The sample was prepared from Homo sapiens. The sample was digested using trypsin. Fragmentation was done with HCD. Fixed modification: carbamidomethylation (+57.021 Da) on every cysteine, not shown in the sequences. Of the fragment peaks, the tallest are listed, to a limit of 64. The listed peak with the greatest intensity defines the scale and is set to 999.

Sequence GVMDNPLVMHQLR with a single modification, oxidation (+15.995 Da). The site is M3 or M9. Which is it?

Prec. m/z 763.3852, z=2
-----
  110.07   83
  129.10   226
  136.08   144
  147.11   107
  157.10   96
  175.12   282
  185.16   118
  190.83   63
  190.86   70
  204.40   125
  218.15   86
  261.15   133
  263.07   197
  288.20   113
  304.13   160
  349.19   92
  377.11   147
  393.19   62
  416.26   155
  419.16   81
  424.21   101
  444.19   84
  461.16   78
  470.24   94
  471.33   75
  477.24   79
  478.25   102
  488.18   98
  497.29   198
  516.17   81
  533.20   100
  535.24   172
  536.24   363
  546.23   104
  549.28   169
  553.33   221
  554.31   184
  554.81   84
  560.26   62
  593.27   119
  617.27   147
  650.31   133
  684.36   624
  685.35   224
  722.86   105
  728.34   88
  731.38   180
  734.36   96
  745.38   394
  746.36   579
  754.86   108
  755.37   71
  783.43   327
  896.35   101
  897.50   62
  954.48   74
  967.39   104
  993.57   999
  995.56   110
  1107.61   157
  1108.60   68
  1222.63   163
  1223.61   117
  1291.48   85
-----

Localization to M3 is in line with y5 at 684.36, y6 at 783.43 and y8 at 993.57; localization to M9 is not. The modification sits at M3, so the peptide is GVM(+15.99)DNPLVMHQLR.

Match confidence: very high
Peaks accounted for: 110.07: Imm-H | 129.10: a2 | 157.10: b2 | 175.12: y1 | 263.07: int. M(+15.99)D | 288.20: y2 | 304.13: b3 | 377.11: int. M(+15.99)DN | 416.26: y3 | 419.16: b4 | 497.29: y8++ | 516.17: b5-NH3 | 533.20: b5 | 553.33: y4 | 554.31: y9++ | 684.36: y5 | 731.38: p-CH4SO++ | 754.86: p-NH3++ | 783.43: y6 | 993.57: y8 | 1107.61: y9 | 1222.63: y10